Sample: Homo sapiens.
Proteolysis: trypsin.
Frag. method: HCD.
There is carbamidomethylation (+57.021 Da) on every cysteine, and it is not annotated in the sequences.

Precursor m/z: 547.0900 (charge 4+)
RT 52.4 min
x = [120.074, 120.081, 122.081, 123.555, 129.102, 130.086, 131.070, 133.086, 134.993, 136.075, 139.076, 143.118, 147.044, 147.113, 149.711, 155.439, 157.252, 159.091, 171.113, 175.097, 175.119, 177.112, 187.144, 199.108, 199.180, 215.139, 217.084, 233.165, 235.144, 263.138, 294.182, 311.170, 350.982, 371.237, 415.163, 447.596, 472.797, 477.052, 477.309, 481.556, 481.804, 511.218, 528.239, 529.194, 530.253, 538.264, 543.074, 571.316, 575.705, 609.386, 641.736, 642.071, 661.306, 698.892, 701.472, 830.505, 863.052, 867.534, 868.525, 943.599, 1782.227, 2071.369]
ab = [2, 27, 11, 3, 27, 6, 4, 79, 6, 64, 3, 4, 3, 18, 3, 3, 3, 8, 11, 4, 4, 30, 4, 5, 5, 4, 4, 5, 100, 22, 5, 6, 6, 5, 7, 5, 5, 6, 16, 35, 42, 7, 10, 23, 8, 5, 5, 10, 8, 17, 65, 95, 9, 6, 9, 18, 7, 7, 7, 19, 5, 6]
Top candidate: YVPTAGKLTVVILEAKNLKK
Match confidence: high
Lower-ranked matches: -
Formula: C102H177N25O27
Calculated monoisotopic mass: 2184.3246 Da
Precursor error: +2.9 ppm
Cleavages seen: 7 of 19
Organism: Homo sapiens
Order not fixed by the main ion series: Y1-V2, A5-I12, A15-K19
Fragment annotation: 147.113: y1, 701.472: y6, 830.505: y7, 943.599: y8, 863.052: y16^2+, 575.705: y16^3+, 609.386: y17^3+, 641.736: y18^3+, 481.556: y18^4+, 263.138: b2, 129.102: y1-H2O, 130.086: y1-NH3, 235.144: a2, 136.075: immonium Y, 481.804: y18^4+ 13C, 642.071: y18^3+ 13C